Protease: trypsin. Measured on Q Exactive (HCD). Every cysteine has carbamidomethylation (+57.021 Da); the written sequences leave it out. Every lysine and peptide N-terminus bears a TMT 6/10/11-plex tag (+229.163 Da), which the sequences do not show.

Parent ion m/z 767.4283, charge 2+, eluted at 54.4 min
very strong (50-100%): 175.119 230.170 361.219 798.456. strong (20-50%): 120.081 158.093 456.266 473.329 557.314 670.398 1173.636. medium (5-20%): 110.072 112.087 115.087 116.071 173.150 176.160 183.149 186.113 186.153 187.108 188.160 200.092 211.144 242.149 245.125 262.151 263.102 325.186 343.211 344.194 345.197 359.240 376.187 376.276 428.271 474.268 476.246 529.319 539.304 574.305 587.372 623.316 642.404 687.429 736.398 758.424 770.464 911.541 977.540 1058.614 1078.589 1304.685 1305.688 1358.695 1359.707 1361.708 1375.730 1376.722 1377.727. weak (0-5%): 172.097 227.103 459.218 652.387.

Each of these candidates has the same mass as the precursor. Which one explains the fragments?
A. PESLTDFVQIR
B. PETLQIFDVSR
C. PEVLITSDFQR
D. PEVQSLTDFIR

B: PETLQIFDVSR. Matched ions (b and y): 3 for A, 15 for B, 3 for C and 3 for D.

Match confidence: very high, 99%
Identified fragments: 112.087 -> imm. R-NH3, 120.081 -> imm. F, 158.093 -> y1-NH3, 175.119 -> y1, 187.108 -> int VS, 230.170 -> cleaved tag, 242.149 -> int LQ, 245.125 -> y2-NH3, 262.151 -> y2, 263.102 -> int FD, 343.211 -> y3-H2O, 344.194 -> y3-NH3, 361.219 -> y3, 376.187 -> int IFD, 428.271 -> a2, 456.266 -> b2, 459.218 -> y4-NH3, 476.246 -> y4, 529.319 -> a3, 539.304 -> b3-H2O, 557.314 -> b3, 623.316 -> y5, 642.404 -> a4, 652.387 -> b4-H2O, 670.398 -> b4, 736.398 -> y6, 758.424 -> parent-H2O++, 770.464 -> a5, 798.456 -> b5, 911.541 -> b6, 977.540 -> y8, 1058.614 -> b7, 1078.589 -> y9, 1173.636 -> b8